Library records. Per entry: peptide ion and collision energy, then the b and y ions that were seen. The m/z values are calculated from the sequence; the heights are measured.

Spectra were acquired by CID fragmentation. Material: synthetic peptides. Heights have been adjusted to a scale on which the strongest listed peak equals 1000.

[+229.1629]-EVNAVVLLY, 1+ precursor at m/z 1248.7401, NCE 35
• 359.213, int 10 b1
• 458.281, int 30 b2
• 572.324, int 90 b3
• 643.361, int 220 b4
• 742.430, int 480 b5
• 841.498, int 690 b6
• 954.582, int 1000 b7
• 1067.666, int 950 b8

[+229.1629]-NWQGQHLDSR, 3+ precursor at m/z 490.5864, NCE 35
• 175.119, int 20 y1
• 245.635, int 40 y4^2+
• 262.151, int 690 y2
• 314.164, int 100 y5^2+
• 344.213, int 30 b1
• 377.178, int 70 y3
• 378.193, int 20 y6^2+
• 406.704, int 20 y7^2+
• 530.292, int 70 b2
• 547.291, int 110 b7^2+
• 604.804, int 1000 b8^2+
• 627.321, int 180 y5
• 648.320, int 30 b9^2+
• 658.351, int 110 b3
• 715.372, int 50 b4
• 755.379, int 10 y6
• 812.401, int 50 y7
• 843.431, int 170 b5

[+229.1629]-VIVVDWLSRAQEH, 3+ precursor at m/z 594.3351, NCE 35
• 285.119, int 20 y2
• 329.239, int 20 b1
• 420.720, int 20 y7^2+
• 442.323, int 30 b2
• 484.215, int 30 y4
• 513.759, int 180 y8^2+
• 541.391, int 80 b3
• 640.460, int 60 b4
• 649.395, int 70 b9^2+
• 684.914, int 40 b10^2+
• 726.883, int 10 y12^2+
• 727.348, int 150 y6
• 748.943, int 120 b11^2+
• 755.486, int 330 b5
• 813.464, int 1000 b12^2+
• 840.432, int 40 y7
• 941.566, int 40 b6
• 1141.538, int 10 y9

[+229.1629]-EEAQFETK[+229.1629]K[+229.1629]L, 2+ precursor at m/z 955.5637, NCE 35
• 359.213, int 120 b1
• 488.255, int 230 b2
• 489.360, int 120 y2
• 559.292, int 150 b3
• 612.392, int 40 y6^2+
• 676.421, int 20 y7^2+
• 687.351, int 330 b4
• 711.387, int 100 b8^2+
• 711.940, int 290 y8^2+
• 776.461, int 240 y9^2+
• 834.419, int 190 b5
• 846.618, int 150 y3
• 890.016, int 1000 b9^2+
• 947.665, int 310 y4
• 963.462, int 130 b6
• 1064.510, int 60 b7
• 1076.708, int 200 y5
• 1223.776, int 260 y6
• 1351.835, int 100 y7
• 1421.768, int 110 b8
• 1422.872, int 250 y8
• 1551.915, int 100 y9

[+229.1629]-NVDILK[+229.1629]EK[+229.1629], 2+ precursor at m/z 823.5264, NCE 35
• 344.213, int 190 b1
• 376.276, int 300 y1
• 443.282, int 160 b2
• 488.334, int 50 y4^2+
• 505.318, int 170 y2
• 544.876, int 800 y5^2+
• 558.308, int 1000 b3
• 571.371, int 130 b6^2+
• 602.389, int 80 y6^2+
• 635.892, int 160 b7^2+
• 651.924, int 130 y7^2+
• 671.393, int 190 b4
• 784.477, int 200 b5
• 862.576, int 310 y3
• 975.660, int 280 y4
• 1088.744, int 690 y5
• 1141.734, int 120 b6
• 1203.771, int 250 y6
• 1270.777, int 220 b7
• 1302.840, int 90 y7

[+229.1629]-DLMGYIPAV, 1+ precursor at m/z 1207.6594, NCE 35
• 345.197, int 10 b1
• 458.281, int 30 b2
• 589.322, int 60 b3
• 646.343, int 110 b4
• 809.406, int 760 b5
• 922.491, int 1000 b6
• 1019.543, int 20 b7
• 1090.580, int 100 b8

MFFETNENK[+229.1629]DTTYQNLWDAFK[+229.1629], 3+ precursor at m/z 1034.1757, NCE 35
• 376.276, int 250 y1
• 426.185, int 20 b3
• 448.247, int 10 y5^2+
• 504.789, int 20 y6^2+
• 523.344, int 250 y2
• 555.227, int 20 b4
• 561.811, int 10 y7^2+
• 594.381, int 300 y3
• 625.840, int 10 y8^2+
• 656.275, int 30 b5
• 685.834, int 40 b9^2+
• 707.372, int 60 y9^2+
• 709.408, int 540 y4
• 743.348, int 30 b10^2+
• 757.896, int 30 y10^2+
• 770.318, int 30 b6
• 793.872, int 40 b11^2+
• 808.420, int 40 y11^2+
• 844.395, int 90 b12^2+
• 865.933, int 30 y12^2+
• 895.488, int 1000 y5
• 899.360, int 80 b7
• 925.927, int 90 b13^2+
• 989.956, int 120 b14^2+
• 1008.572, int 250 y6
• 1013.403, int 300 b8
• 1044.562, int 60 y13^2+
• 1046.978, int 60 b15^2+
• 1101.583, int 150 y14^2+
• 1103.520, int 610 b16^2+
• 1122.615, int 250 y7
• 1166.105, int 120 y15^2+
• 1196.559, int 210 b17^2+
• 1223.126, int 100 y16^2+
• 1250.673, int 120 y8
• 1254.073, int 70 b18^2+
• 1273.650, int 150 y17^2+
• 1289.592, int 170 b19^2+
• 1338.171, int 70 y18^2+
• 1363.126, int 220 b20^2+
• 1370.661, int 60 b9
• 1411.706, int 60 y19^2+
• 1413.736, int 70 y9
• 1485.688, int 50 b10
• 1514.784, int 30 y10
• 1586.736, int 30 b11
• 1615.832, int 20 y11
• 1687.783, int 40 b12
• 1730.859, int 20 y12
• 1850.847, int 30 b13

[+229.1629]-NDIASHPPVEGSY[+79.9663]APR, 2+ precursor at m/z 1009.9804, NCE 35
• 343.209, int 10 y3
• 344.213, int 50 b1
• 459.240, int 290 b2
• 531.282, int 40 b8^2+
• 572.324, int 180 b3
• 576.758, int 20 y10^2+
• 580.817, int 20 b9^2+
• 586.238, int 90 y4
• 643.361, int 170 b4
• 645.287, int 80 y11^2+
• 673.271, int 30 y5
• 688.803, int 10 y12^2+
• 717.365, int 60 b12^2+
• 724.322, int 50 y13^2+
• 730.393, int 500 b5
• 780.864, int 70 y14^2+
• 838.377, int 30 y15^2+
• 859.335, int 60 y7
• 867.452, int 780 b6
• 874.398, int 20 b14^2+
• 922.924, int 90 b15^2+
• 958.403, int 110 y8
• 964.505, int 130 b7
• 1055.456, int 290 y9
• 1061.558, int 20 b8
• 1152.509, int 1000 y10
• 1160.626, int 100 b9
• 1289.669, int 390 b10
• 1346.690, int 50 b11
• 1376.599, int 90 y12
• 1433.722, int 30 b12
• 1447.637, int 70 y13
• 1560.721, int 180 y14
• 1675.748, int 30 y15
• 1676.752, int 20 b13
• 1747.789, int 70 b14
• 1844.842, int 70 b15

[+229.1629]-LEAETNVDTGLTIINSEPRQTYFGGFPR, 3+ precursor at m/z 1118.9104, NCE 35
• 343.254, int 38 b1
• 472.297, int 192 b2
• 533.283, int 77 y5
• 543.334, int 115 b3
• 663.341, int 808 y11^2+
• 672.377, int 231 b4
• 680.352, int 77 y6
• 771.378, int 38 y13^2+
• 773.424, int 346 b5
• 828.400, int 77 y14^2+
• 843.415, int 77 y7
• 884.942, int 77 y15^2+
• 887.467, int 346 b6
• 941.484, int 115 y16^2+
• 944.462, int 77 y8
• 986.536, int 269 b7
• 992.008, int 115 y17^2+
• 1048.550, int 115 y18^2+
• 1072.521, int 115 y9
• 1077.061, int 461 y19^2+
• 1101.562, int 885 b8
• 1127.584, int 1000 y20^2+
• 1142.105, int 77 b19^2+
• 1185.098, int 308 y21^2+
• 1202.610, int 77 b9
• 1228.622, int 77 y10
• 1234.632, int 154 y22^2+
• 1256.658, int 38 b21^2+
• 1259.632, int 77 b10
• 1291.654, int 231 y23^2+
• 1325.675, int 115 y11
• 1338.190, int 77 b22^2+
• 1342.177, int 461 y24^2+
• 1372.716, int 77 b11
• 1406.699, int 308 y25^2+
• 1411.724, int 115 b23^2+
• 1440.235, int 77 b24^2+
• 1442.217, int 539 y26^2+
• 1454.718, int 38 y12
• 1468.746, int 154 b25^2+
• 1473.763, int 77 b12
• 1506.739, int 500 y27^2+
• 1541.750, int 77 y13
• 1590.806, int 308 b27^2+

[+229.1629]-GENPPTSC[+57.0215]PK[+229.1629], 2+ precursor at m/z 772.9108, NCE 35
• 287.192, int 60 b1
• 376.276, int 90 y1
• 416.234, int 290 b2
• 459.749, int 30 y6^2+
• 473.328, int 430 y2
• 508.276, int 220 y7^2+
• 530.277, int 760 b3
• 627.330, int 140 b4
• 629.819, int 10 y9^2+
• 633.359, int 120 y3
• 720.391, int 150 y4
• 724.383, int 40 b5
• 821.439, int 70 y5
• 825.430, int 80 b6
• 912.462, int 90 b7
• 918.492, int 300 y6
• 1015.544, int 1000 y7
• 1072.493, int 190 b8
• 1129.587, int 230 y8
• 1258.630, int 20 y9

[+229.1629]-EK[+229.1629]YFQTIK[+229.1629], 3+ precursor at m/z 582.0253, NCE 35
• 358.739, int 162 b2^2+
• 359.213, int 189 b1
• 359.737, int 27 y4^2+
• 376.276, int 541 y1
• 440.271, int 541 b3^2+
• 489.360, int 324 y2
• 513.805, int 1000 b4^2+
• 514.803, int 54 y6^2+
• 577.834, int 108 b5^2+
• 590.407, int 459 y3
• 628.358, int 567 b6^2+
• 684.900, int 216 b7^2+
• 693.431, int 514 y7^2+
• 716.471, int 27 b2
• 718.466, int 297 y4
• 865.534, int 162 y5
• 879.534, int 27 b3
• 1026.602, int 54 b4
• 1028.598, int 81 y6
• 1255.709, int 27 b6
• 1368.793, int 27 b7

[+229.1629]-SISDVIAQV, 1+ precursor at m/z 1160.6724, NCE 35
• 430.266, int 50 y4
• 517.318, int 50 b3
• 632.345, int 790 b4
• 731.393, int 690 y7
• 844.477, int 980 y8
• 915.535, int 810 b7
• 1043.593, int 1000 b8

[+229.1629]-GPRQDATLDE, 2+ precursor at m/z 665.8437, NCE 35
• 263.087, int 20 y2
• 287.192, int 10 b1
• 392.219, int 270 b5^2+
• 427.738, int 30 b6^2+
• 478.262, int 60 b7^2+
• 534.804, int 110 b8^2+
• 540.346, int 20 b3
• 592.317, int 1000 b9^2+
• 783.431, int 50 b5
• 854.468, int 20 b6
• 955.516, int 30 b7
• 1044.496, int 10 y9
• 1068.600, int 30 b8

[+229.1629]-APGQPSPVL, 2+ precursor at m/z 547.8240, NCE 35
• 231.170, int 12 y2
• 301.207, int 395 b1
• 328.223, int 593 y3
• 415.255, int 12 y4
• 455.282, int 25 b3
• 512.308, int 790 y5
• 583.340, int 951 b4
• 680.393, int 12 b5
• 767.425, int 1000 b6
• 794.441, int 457 y8
• 963.546, int 37 b8